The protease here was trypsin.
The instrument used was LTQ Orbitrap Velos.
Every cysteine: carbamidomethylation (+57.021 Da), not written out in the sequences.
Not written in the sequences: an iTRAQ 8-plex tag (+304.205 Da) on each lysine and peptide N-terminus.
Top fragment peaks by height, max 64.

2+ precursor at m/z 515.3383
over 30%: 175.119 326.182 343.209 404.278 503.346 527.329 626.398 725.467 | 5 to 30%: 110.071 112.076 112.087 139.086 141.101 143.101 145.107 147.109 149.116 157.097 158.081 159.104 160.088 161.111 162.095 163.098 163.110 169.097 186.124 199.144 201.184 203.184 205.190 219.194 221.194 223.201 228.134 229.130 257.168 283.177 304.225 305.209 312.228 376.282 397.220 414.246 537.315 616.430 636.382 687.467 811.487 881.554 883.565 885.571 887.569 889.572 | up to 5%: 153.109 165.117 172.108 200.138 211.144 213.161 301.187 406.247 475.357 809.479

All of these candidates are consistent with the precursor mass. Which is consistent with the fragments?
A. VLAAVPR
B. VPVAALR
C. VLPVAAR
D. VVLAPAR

Chosen: D (VVLAPAR). Looking at matched b and y ions, we get 3 for A, 3 for B, 3 for C and 9 for D.

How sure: 0.98
Peak annotations: 112.09 = Imm-R-NH3, 141.10 = internal AP-CO, 169.10 = internal AP, 175.12 = y1+, 213.16 = internal VL, 229.13 = y2-NH3+, 326.18 = y3-NH3+, 343.21 = y3+, 376.28 = a1+, 397.22 = y4-NH3+, 404.28 = b1+, 414.25 = y4+, 475.36 = a2+, 503.35 = b2+, 527.33 = y5+, 616.43 = b3+, 626.40 = y6+, 687.47 = b4+